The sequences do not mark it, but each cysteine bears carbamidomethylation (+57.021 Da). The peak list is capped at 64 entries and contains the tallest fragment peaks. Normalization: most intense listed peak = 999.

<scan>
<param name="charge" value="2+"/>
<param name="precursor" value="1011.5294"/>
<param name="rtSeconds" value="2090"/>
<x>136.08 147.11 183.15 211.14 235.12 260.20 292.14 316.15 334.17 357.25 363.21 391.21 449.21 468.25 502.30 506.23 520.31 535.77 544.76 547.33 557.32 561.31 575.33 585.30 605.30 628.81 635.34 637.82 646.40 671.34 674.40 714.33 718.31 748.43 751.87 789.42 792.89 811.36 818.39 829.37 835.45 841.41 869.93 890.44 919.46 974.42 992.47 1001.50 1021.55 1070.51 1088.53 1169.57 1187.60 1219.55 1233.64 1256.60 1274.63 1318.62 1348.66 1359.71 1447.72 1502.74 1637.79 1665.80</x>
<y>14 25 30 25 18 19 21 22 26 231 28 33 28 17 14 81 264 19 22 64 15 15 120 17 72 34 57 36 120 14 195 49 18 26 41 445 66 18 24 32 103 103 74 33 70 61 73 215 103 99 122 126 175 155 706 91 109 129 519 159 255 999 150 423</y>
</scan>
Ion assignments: y_1 at 147.11, y_2 at 260.20, y_3 at 357.25, y_4 at 520.31, y_5 at 635.34, y_6 at 748.43, y_7 at 835.45, y_9 at 1021.55, y_11 at 1233.64, y_12 at 1348.66, y_13 at 1447.72, y_14²⁺ at 792.89, y_15²⁺ at 841.41, y_16²⁺ at 869.93, y_17²⁺ at 919.46, b_6 at 575.33, b_7 at 674.40, b_8 at 789.42, b_10 at 1001.50, b_11 at 1088.53, b_11²⁺ at 544.76, b_12 at 1187.60, b_13 at 1274.63, b_13²⁺ at 637.82, b_15 at 1502.74, b_15²⁺ at 751.87, b_16 at 1665.80, b_6-H2O at 557.32, b_11-H2O at 1070.51, b_11-H2O²⁺ at 535.77, b_12-H2O at 1169.57, b_12-H2O²⁺ at 585.30, b_13-H2O at 1256.60, b_13-H2O²⁺ at 628.81, a_6 at 547.33, a_7 at 646.40, int. PI-CO at 183.15, int. PI at 211.14, int. PH at 235.12, int. GPH at 292.14, int. SLD at 316.15, int. VGPH at 391.21, int. PHVD at 449.21, imm(Y) at 136.08
Candidates:
  LAVGPHVDPDSVSLDYPIK: very strong
Modified residues: none
Theoretical neutral mass: 2021.0470 Da
Mass error: -1.3 ppm
Bond coverage: 16 of 18
Protein match: Fructose-bisphosphatase (PPAR00522_LOCUS13262, A0A7S0V5S2)
Protein positions: 99-117
Precursor neutral mass: 2021.044 Da
Order taken from the database: L1-A2, P9-D10

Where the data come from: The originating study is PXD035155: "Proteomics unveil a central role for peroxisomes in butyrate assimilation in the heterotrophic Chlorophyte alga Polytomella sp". Organism: Polytomella sp. SAG 198.80. Experimental condition: strain: SAG 198.80; material: cells; medium: HBP medium with butyrate (1 gC/L); time: exponential growth phase. Cleavage enzyme: trypsin. For these measurements the instrument was Q Exactive HF.